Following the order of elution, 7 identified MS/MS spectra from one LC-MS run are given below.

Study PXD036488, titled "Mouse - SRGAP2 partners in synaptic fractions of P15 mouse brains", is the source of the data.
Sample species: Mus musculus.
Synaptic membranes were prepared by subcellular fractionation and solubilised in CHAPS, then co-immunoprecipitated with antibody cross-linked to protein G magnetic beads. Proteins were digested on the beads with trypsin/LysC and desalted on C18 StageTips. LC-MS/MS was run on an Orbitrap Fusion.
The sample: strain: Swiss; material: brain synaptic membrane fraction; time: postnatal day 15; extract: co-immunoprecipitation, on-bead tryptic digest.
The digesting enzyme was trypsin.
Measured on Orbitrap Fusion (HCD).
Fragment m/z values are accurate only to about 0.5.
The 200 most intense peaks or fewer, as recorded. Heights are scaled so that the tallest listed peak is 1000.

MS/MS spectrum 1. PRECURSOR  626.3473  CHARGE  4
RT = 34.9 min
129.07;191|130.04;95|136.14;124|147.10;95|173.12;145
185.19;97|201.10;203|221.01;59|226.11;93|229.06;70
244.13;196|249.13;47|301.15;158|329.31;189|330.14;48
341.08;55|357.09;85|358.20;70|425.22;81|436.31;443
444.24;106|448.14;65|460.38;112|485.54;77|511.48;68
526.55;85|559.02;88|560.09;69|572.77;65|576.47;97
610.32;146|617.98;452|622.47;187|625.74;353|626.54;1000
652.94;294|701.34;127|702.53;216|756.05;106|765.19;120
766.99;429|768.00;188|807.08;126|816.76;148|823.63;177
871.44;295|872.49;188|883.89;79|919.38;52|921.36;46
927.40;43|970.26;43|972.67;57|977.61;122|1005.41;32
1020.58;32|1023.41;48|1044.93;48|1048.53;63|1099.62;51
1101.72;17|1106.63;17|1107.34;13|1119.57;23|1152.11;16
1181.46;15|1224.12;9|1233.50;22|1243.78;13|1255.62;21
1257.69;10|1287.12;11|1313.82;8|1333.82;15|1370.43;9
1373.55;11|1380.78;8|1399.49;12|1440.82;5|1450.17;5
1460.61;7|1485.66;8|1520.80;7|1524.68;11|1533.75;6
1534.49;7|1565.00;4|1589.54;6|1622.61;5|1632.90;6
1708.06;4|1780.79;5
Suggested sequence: AEVTLRHLQAQGVEVPSKDSLPK
Certainty: almost certain
Peak assignments: 129.07 [y1-H2O], 147.10 [y1], 173.12 [a2], 201.10 [b2], 226.11 [y2-H2O], 244.13 [y2], 357.09 [y3], 436.31 [y8(2+)], 444.24 [y4], 652.94 [b12(2+)], 702.53 [b13(2+)], 766.99 [b14(2+)], 816.76 [b15(2+)], 871.44 [y8], 872.49 [y8 isotope], 972.67 [b18(2+)], 1020.58 [a9], 1048.53 [b9], 1099.62 [y10], 1101.72 [b10-H2O], 1119.57 [b10], 1152.11 [y21(2+)], 1181.46 [y11-NH3], 1255.62 [y12]

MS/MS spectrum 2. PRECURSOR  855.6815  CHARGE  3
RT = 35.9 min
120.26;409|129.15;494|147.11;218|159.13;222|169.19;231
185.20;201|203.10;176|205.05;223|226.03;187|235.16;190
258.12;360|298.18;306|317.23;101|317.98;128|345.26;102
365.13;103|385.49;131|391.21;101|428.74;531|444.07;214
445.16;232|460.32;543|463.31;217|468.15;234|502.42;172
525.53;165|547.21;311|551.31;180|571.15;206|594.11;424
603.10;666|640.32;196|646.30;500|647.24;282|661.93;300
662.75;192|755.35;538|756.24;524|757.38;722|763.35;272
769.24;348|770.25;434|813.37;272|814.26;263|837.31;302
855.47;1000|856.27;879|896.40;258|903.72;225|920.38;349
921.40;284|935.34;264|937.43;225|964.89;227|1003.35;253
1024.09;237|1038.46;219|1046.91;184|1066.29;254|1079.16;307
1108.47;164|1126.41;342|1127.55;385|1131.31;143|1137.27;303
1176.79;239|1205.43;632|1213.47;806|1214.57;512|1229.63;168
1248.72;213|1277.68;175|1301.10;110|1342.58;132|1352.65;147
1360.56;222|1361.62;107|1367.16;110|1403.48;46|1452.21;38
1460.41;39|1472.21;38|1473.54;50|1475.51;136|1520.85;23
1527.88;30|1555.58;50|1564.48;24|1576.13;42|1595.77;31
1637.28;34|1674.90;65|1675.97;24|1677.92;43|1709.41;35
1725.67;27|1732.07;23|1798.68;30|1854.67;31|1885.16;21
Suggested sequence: RHASSSDDFSDFSDDSDFSPSEK
Certainty: almost certain
Peak assignments: 129.15 [a1 or y1-H2O], 147.11 [y1], 258.12 [y2-H2O], 365.13 [b3], 428.74 [b8(2+)], 460.32 [y4], 502.42 [b9(2+)], 547.21 [y5], 603.10 [b11(2+)], 896.40 [y8], 1003.35 [b9], 1108.47 [y10-H2O], 1126.41 [y10], 1205.43 [b11 or y22(2+)], 1213.47 [y11], 1214.57 [y11 isotope], 1352.65 [b12], 1360.56 [y12], 1361.62 [y12 isotope], 1475.51 [y13], 1854.67 [b17-NH3]

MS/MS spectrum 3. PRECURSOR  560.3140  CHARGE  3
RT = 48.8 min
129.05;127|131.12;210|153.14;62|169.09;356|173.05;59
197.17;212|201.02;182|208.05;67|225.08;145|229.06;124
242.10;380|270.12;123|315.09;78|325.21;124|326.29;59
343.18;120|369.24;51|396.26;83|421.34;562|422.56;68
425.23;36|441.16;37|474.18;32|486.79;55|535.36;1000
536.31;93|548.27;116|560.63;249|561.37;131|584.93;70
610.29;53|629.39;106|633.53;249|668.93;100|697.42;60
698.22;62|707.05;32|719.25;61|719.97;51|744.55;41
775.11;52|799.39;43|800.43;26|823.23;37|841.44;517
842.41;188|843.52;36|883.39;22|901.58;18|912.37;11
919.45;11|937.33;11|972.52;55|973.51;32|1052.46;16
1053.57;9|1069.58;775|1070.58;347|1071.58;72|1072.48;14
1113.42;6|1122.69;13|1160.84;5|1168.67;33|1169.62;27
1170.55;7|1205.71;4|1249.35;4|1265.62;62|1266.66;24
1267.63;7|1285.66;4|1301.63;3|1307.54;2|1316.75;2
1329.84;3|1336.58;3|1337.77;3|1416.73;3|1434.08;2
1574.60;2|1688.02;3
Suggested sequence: LQTAPVPMPDLKNVR
Certainty: almost certain
Peak assignments: 225.08 [b2-NH3], 242.10 [b2], 325.21 [b3-H2O], 343.18 [b3], 396.26 [b4-H2O], 421.34 [y7(2+)], 486.79 [y8(2+)], 535.36 [y9(2+)], 584.93 [y10(2+)], 610.29 [b6], 629.39 [y5], 633.53 [y11(2+)], 668.93 [y12(2+)], 719.25 [y13(2+)], 841.44 [y7], 842.41 [y7 isotope], 972.52 [y8], 973.51 [y8 isotope], 1069.58 [y9], 1070.58 [y9 isotope], 1168.67 [y10], 1169.62 [y10 isotope], 1265.62 [y11], 1266.66 [y11 isotope]

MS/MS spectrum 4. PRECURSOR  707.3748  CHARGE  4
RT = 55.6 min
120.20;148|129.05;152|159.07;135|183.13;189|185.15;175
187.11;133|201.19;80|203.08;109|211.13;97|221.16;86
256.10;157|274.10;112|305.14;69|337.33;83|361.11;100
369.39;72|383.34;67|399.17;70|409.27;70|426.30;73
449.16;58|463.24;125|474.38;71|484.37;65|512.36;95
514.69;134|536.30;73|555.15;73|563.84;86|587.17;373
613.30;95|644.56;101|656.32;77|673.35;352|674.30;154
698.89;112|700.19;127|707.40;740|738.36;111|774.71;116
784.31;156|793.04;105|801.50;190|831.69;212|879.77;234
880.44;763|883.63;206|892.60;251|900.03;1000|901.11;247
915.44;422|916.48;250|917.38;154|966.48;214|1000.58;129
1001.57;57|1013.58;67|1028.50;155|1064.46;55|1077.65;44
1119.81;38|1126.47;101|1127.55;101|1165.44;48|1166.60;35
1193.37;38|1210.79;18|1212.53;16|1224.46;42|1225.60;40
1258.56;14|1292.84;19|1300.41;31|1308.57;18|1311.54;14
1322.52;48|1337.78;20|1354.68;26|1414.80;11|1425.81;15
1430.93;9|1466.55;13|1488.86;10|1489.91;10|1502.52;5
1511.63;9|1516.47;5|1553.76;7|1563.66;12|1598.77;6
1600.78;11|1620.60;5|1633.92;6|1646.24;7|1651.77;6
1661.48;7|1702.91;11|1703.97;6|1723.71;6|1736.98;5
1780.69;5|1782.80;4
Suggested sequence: REILTSTNIPPDHQYIFQPISASAK
Certainty: almost certain
Peak assignments: 129.05 [a1 or y1-H2O], 305.14 [y3], 337.33 [y7(2+)], 399.17 [b3], 463.24 [y5], 484.37 [a4], 512.36 [b4], 514.69 [b9(2+)], 613.30 [b5], 656.32 [y7-NH3], 673.35 [y7], 674.30 [y7 isotope], 738.36 [b13(2+)], 784.31 [b7-NH3 or y8-NH3], 793.04 [b14-H2O(2+)], 801.50 [y8 or b7], 883.63 [b15(2+)], 900.03 [y16(2+)], 915.44 [b8], 916.48 [b8 isotope], 1000.58 [a9], 1028.50 [b9], 1064.46 [y19(2+)], 1077.65 [b18(2+)], 1126.47 [b19(2+)], 1337.78 [b12]

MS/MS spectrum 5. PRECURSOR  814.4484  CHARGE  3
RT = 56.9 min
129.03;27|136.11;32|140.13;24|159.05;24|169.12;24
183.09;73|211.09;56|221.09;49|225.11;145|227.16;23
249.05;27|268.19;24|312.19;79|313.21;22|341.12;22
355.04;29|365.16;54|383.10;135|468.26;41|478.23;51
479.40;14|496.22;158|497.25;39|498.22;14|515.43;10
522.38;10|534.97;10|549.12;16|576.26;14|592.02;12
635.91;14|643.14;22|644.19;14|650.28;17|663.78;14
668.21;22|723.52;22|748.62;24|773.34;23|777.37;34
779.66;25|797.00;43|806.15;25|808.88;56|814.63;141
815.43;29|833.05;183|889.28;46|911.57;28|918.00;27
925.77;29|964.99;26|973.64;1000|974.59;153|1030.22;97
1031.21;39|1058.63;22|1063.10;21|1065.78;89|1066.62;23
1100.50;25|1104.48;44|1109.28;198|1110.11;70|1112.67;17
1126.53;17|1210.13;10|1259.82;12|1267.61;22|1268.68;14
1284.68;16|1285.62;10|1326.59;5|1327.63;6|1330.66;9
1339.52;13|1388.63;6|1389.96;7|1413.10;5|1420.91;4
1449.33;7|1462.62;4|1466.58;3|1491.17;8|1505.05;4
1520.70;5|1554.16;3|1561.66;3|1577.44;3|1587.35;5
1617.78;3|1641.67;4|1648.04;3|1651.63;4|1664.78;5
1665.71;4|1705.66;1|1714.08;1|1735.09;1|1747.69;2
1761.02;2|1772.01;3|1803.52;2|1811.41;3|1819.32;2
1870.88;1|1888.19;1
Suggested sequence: SHSALPALPVAIPGSAETRLPNSR
Certainty: highly likely
Peak assignments: 225.11 [b2], 312.19 [b3], 365.16 [b4-H2O], 383.10 [b4], 468.26 [a5], 478.23 [b5-H2O], 479.40 [b5-H2O isotope], 496.22 [b5], 497.25 [b5 isotope], 643.14 [y12(2+)], 777.37 [b8], 833.05 [y16(2+)], 973.64 [y19(2+) or b10], 1030.22 [y20(2+)], 1065.78 [y21(2+)], 1109.28 [y22(2+)], 1267.61 [y12-NH3], 1268.68 [y12-NH3 isotope]

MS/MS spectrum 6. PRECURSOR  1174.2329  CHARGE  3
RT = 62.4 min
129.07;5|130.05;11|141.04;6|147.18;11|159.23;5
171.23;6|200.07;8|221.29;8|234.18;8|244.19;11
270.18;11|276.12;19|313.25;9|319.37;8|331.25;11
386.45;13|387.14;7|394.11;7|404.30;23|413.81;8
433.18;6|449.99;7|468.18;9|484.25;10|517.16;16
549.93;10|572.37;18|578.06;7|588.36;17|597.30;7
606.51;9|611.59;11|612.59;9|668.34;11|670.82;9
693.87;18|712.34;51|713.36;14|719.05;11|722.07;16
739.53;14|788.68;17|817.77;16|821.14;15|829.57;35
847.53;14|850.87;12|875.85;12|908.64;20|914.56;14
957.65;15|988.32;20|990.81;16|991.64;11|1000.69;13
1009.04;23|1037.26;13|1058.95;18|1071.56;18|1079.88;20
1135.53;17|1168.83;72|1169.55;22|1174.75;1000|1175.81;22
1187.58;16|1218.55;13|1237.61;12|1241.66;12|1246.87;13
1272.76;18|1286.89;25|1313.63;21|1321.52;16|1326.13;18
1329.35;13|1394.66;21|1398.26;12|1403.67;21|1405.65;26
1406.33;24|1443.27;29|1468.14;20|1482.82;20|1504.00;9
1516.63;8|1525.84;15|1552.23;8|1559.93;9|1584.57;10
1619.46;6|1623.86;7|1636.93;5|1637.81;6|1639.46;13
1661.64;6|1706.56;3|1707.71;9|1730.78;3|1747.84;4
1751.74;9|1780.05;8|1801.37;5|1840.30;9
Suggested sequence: RDIVLDVSSTSSEDSDEENEELNKLQALQEK
Certainty: almost certain
Peak assignments: 147.18 [y1], 244.19 [a2], 276.12 [y2], 387.14 [y3-NH3], 404.30 [y3], 449.99 [b8(2+)], 484.25 [b4], 517.16 [y4], 588.36 [y5], 597.30 [b5], 712.34 [b6], 713.36 [b6 isotope], 722.07 [y12(2+)], 829.57 [y7], 957.65 [y8], 1009.04 [y17(2+)], 1071.56 [y9], 1218.55 [y21(2+)], 1313.63 [y11], 1405.65 [y25(2+)], 1706.56 [b16]

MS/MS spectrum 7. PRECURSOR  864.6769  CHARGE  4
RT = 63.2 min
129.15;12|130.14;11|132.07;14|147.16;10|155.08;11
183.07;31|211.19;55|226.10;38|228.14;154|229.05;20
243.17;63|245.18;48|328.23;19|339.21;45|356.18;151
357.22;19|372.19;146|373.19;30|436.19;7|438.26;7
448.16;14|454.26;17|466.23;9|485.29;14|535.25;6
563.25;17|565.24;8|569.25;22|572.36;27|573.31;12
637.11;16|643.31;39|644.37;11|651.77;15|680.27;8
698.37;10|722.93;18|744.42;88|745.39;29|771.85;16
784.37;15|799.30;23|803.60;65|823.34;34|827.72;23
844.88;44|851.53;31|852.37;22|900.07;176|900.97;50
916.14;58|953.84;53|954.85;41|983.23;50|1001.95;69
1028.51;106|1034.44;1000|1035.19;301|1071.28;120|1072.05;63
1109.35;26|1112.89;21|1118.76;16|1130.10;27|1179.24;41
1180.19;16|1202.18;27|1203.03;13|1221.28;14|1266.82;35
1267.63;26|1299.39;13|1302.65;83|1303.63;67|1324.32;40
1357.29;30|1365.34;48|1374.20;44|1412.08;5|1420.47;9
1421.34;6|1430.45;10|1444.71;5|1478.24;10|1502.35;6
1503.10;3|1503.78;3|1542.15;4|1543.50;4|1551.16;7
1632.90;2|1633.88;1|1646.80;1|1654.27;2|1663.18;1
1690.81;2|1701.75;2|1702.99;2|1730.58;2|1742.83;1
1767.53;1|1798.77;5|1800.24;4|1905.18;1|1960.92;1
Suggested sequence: LNQPGSIVDEGEHSFGRQSDPFTNVTASLPQK
Certainty: almost certain
Peak assignments: 211.19 [b2-NH3], 228.14 [b2], 243.17 [y4(2+)], 339.21 [b3-NH3], 356.18 [b3], 357.22 [b3 isotope], 372.19 [y3], 373.19 [y3 isotope], 569.25 [a6], 572.36 [y5], 573.31 [y5 isotope], 643.31 [y6], 644.37 [y6 isotope], 744.42 [y7], 745.39 [y7 isotope], 844.88 [y23(3+)], 916.14 [y25(3+)], 953.84 [y26(3+)], 1001.95 [y28(3+)], 1034.44 [y29(3+)], 1071.28 [y30-NH3(3+) or y30-H2O(3+)], 1202.18 [y22(2+)], 1266.82 [y23(2+)], 1302.65 [y12], 1303.63 [y12 isotope], 1324.32 [y24(2+)]